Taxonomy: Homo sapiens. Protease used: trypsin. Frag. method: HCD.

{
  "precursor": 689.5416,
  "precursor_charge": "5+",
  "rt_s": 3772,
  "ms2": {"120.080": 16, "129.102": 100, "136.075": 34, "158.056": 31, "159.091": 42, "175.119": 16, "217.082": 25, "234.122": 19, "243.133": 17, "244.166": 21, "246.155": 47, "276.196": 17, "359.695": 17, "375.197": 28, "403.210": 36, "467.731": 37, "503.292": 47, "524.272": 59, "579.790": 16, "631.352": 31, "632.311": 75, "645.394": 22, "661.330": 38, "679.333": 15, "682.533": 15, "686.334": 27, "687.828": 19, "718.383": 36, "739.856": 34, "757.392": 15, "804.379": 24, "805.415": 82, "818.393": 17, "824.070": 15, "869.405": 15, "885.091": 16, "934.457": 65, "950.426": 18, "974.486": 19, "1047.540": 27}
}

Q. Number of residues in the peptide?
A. Residue count: 28.

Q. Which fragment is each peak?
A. 175.119 y1, 246.155 y2, 375.197 y3, 503.292 y4, 631.352 y5, 718.383 y6, 359.695 y6²⁺, 805.415 y7, 403.210 y7²⁺, 934.457 y8, 467.731 y8²⁺, 1047.540 y9, 524.272 y9²⁺, 632.311 y11²⁺, 739.856 y13²⁺, 804.379 y14²⁺, 950.426 y16²⁺, 824.070 y20³⁺, 158.056 b1, 661.330 b5, 974.486 b8, 579.790 y10-H2O²⁺, 687.828 y12-NH3²⁺, 757.392 b6-NH3, 217.082 int(ES), 243.133 int(EL), 120.080 immonium F, 136.075 immonium Y, 159.091 immonium W

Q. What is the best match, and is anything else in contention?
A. (+43.01)-NFDKILAEWKQKYEESQSELESSQKEAR
Confidence: secure, 99%